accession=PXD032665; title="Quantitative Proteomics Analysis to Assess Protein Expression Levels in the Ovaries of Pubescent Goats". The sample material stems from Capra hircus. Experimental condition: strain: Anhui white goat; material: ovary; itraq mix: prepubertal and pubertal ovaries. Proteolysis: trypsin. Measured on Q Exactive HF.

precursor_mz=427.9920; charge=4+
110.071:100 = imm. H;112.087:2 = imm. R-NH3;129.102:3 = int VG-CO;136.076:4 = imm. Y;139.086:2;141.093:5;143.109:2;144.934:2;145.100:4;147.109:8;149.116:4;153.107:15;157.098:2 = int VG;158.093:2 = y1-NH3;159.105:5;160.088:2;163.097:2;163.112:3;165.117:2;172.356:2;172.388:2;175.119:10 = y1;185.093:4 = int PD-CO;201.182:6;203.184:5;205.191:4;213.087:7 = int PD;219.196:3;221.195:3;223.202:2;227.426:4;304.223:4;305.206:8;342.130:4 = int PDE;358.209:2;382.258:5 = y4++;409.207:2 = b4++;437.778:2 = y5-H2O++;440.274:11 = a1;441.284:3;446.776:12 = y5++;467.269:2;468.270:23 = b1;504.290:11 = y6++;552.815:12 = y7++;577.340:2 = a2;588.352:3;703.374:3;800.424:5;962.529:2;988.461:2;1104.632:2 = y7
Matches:
  [iTRAQ8plex]-YHPDEVGK[iTRAQ8plex]R, 98%
Modified residues: an iTRAQ 8-plex tag on the N-terminus and an iTRAQ 8-plex tag on K8; Molecular formula: C62[13C]14H121N21[15N]2O21; Precursor error: -7.5 ppm; Bonds covered: 6 of 8; Residues whose order the peaks leave open: V6-K8